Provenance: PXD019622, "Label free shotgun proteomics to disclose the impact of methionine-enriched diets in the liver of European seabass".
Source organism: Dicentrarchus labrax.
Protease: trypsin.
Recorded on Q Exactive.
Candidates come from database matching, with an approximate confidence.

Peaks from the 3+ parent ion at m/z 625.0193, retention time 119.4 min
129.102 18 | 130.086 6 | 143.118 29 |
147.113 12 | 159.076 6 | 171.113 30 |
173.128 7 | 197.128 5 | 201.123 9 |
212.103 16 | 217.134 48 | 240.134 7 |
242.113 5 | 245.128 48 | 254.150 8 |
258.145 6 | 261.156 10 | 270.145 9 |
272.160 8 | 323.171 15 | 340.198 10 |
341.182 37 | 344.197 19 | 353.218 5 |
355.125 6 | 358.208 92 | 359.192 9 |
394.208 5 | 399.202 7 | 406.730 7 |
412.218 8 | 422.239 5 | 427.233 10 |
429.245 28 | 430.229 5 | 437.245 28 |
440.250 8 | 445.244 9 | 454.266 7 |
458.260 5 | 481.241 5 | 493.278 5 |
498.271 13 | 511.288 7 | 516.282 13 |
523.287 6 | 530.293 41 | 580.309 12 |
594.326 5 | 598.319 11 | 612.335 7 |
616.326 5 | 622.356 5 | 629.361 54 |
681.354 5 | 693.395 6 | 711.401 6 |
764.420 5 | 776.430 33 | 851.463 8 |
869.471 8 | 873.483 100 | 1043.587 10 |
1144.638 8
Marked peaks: 147.11 y1 +K; 261.16 y2 +N; 358.21 y3 +P; 429.25 y4 +A; 530.29 y5 +T; 629.36 y6 +V; 776.43 y7 +F; 873.48 y8 +P; 437.25 y8++; 1043.59 y10 +GL; 1144.64 y11 +T; 171.11 b2 +VA; 258.15 b3 +S; 359.19 b4 +T; 458.26 b5 +V; 616.33 b7 +AS; 129.10 y1-H2O; 130.09 y1-NH3; 340.20 y3-H2O; 412.22 y4-NH3; 612.34 y6-NH3; 240.13 b3-H2O; 341.18 b4-H2O; 440.25 b5-H2O; 511.29 b6-H2O; 598.32 b7-H2O; 711.40 b8-H2O; 869.47 b10-H2O; 143.12 a2; 159.08 int AS; 173.13 int TV-CO; 201.12 int TV; 212.10 int PN; 217.13 int PF-CO; 245.13 int PF; 254.15 int TVA-H2O; 270.15 int TAP; 272.16 int TVA; 344.20 int PFV; 445.24 int PFVT; 516.28 int PFVTA
Best match: VASTVASLTGLPFVTAPNK, 99%
Chemical formula: C85H141N21O26
Monoisotopic mass: 1872.0357 Da
Precursor mass error: +0.2 ppm
Intensity explained: 84%
Cleavages seen: 15 of 18
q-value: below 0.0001
Protein's organism: Dicentrarchus labrax
Stretches of unproven order: V1-A2, A6-S7, G10-L11